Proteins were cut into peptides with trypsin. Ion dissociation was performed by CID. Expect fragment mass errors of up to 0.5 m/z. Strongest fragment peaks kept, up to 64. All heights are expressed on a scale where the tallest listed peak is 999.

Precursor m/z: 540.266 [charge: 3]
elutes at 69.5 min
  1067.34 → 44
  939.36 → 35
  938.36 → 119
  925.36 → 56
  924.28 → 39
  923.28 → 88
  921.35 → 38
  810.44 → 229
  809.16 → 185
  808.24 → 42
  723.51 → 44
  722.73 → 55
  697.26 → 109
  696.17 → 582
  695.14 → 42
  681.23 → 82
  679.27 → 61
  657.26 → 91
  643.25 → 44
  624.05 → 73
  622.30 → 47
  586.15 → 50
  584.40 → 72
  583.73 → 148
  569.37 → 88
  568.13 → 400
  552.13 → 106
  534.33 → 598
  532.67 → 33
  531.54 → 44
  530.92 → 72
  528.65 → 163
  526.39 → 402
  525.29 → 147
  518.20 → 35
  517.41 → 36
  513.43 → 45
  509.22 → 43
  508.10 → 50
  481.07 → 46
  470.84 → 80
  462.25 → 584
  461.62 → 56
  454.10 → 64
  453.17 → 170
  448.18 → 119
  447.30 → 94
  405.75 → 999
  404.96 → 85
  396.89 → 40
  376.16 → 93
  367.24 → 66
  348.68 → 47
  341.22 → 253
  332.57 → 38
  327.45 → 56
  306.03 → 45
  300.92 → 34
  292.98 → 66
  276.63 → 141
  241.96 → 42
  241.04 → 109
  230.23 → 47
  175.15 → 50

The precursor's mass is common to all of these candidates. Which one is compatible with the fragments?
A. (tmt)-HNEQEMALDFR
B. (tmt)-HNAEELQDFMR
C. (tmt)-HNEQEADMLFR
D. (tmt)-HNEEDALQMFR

B, (tmt)-HNAEELQDFMR. Match counts for b and y ions: 7 for A, 26 for B, 10 for C and 10 for D.

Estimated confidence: secure
Peak annotations: y1 (175.15); b2++ (241.04); b3++ (276.63); y2 (306.03); b4++ (341.22); y5++ (348.68); b1 (367.24); y6++ (404.96); b5++ (405.75); y3 or a2 (453.17); b6++ (462.25); b2 (481.07); y8-H2O++ (525.29); b7++ (526.39); b3 (552.13); y4 (568.13); b8++ (583.73); b9++ (657.26); b4 (681.23); y5 (696.17); y5 isotope (697.26); b10++ (722.73); y6 (809.16); b5 (810.44); b6 (923.28); b6 isotope (924.28); y7 (938.36); y7 isotope (939.36); y8 (1067.34)